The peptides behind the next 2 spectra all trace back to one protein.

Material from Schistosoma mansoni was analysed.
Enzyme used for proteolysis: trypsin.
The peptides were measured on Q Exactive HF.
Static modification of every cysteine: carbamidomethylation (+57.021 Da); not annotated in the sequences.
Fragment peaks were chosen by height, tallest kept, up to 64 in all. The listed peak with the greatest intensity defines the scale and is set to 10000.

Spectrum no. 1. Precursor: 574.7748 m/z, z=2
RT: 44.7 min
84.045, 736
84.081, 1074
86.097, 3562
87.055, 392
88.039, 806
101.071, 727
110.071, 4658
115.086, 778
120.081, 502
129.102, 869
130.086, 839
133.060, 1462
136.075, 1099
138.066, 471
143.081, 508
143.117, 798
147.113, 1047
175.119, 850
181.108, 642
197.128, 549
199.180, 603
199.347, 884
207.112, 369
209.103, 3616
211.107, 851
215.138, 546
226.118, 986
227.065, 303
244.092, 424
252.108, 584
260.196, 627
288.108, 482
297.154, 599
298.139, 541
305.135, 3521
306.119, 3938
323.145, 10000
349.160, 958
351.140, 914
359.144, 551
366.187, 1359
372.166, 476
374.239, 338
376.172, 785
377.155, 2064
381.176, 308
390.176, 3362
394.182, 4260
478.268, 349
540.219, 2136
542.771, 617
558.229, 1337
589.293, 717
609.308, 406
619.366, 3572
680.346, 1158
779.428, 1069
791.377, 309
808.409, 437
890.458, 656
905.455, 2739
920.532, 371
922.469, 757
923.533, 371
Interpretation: DQPQAMSMLK
Chance of being right: 0.99
Assignments:
84.045, 736 "immonium Q-NH3"
84.081, 1074 "immonium K-NH3"
86.097, 3562 "immonium L/I"
87.055, 392 "none"
88.039, 806 "a1"
101.071, 727 "immonium Q"
110.071, 4658 "none"
115.086, 778 "none"
120.081, 502 "none"
129.102, 869 "y1-H2O"
130.086, 839 "y1-NH3"
133.060, 1462 "none"
136.075, 1099 "none"
138.066, 471 "none"
143.081, 508 "none"
143.117, 798 "none"
147.113, 1047 "y1"
175.119, 850 "none"
181.108, 642 "none"
197.128, 549 "none"
199.180, 603 "none"
199.347, 884 "none"
207.112, 369 "none"
209.103, 3616 "none"
211.107, 851 "none"
215.138, 546 "none"
226.118, 986 "none"
227.065, 303 "b2-NH3"
244.092, 424 "b2"
252.108, 584 "none"
260.196, 627 "y2"
288.108, 482 "none"
297.154, 599 "none"
298.139, 541 "none"
305.135, 3521 "none"
306.119, 3938 "none"
323.145, 10000 "none"
349.160, 958 "none"
351.140, 914 "none"
359.144, 551 "none"
366.187, 1359 "none"
372.166, 476 "none"
374.239, 338 "none"
376.172, 785 "none"
377.155, 2064 "none"
381.176, 308 "none"
390.176, 3362 "none"
394.182, 4260 "none"
478.268, 349 "y4"
540.219, 2136 "none"
542.771, 617 "none"
558.229, 1337 "none"
589.293, 717 "none"
609.308, 406 "y5"
619.366, 3572 "none"
680.346, 1158 "y6"
779.428, 1069 "none"
791.377, 309 "y7-NH3"
808.409, 437 "y7"
890.458, 656 "none"
905.455, 2739 "y8"
920.532, 371 "none"
922.469, 757 "none"
923.533, 371 "none"

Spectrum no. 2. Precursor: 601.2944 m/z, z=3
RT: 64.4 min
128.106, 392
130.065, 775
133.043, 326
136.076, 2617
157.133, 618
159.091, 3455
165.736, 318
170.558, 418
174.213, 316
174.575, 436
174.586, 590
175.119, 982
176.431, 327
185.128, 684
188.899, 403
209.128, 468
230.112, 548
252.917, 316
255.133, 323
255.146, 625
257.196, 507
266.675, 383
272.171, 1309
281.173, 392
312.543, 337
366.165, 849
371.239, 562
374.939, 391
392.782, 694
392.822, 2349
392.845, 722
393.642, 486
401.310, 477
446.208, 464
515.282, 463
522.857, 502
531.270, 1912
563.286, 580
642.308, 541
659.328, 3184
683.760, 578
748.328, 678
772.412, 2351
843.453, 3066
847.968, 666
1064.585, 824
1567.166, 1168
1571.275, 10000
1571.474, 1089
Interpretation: LAEMAQEWALQCVPR
Chance of being right: 0.99
Assignments:
128.106, 392 "none"
130.065, 775 "none"
133.043, 326 "immonium C(cam)"
136.076, 2617 "none"
157.133, 618 "a2"
159.091, 3455 "immonium W"
165.736, 318 "none"
170.558, 418 "none"
174.213, 316 "none"
174.575, 436 "none"
174.586, 590 "none"
175.119, 982 "y1"
176.431, 327 "none"
185.128, 684 "b2"
188.899, 403 "none"
209.128, 468 "none"
230.112, 548 "none"
252.917, 316 "none"
255.133, 323 "none"
255.146, 625 "y2-NH3"
257.196, 507 "none"
266.675, 383 "none"
272.171, 1309 "y2"
281.173, 392 "none"
312.543, 337 "none"
366.165, 849 "none"
371.239, 562 "y3"
374.939, 391 "none"
392.782, 694 "none"
392.822, 2349 "none"
392.845, 722 "none"
393.642, 486 "none"
401.310, 477 "none"
446.208, 464 "none"
515.282, 463 "none"
522.857, 502 "none"
531.270, 1912 "y4"
563.286, 580 "none"
642.308, 541 "y5-NH3"
659.328, 3184 "y5"
683.760, 578 "none"
748.328, 678 "none"
772.412, 2351 "y6"
843.453, 3066 "y7"
847.968, 666 "none"
1064.585, 824 "none"
1567.166, 1168 "none"
1571.275, 10000 "none"
1571.474, 1089 "none"

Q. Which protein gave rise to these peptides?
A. DIF_9 (Q1WMM8).

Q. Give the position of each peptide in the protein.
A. DQPQAMSMLK (51-60), LAEMAQEWALQCVPR (67-81).

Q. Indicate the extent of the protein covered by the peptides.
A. The protein has 193 residues and they cover 25 of them (13%).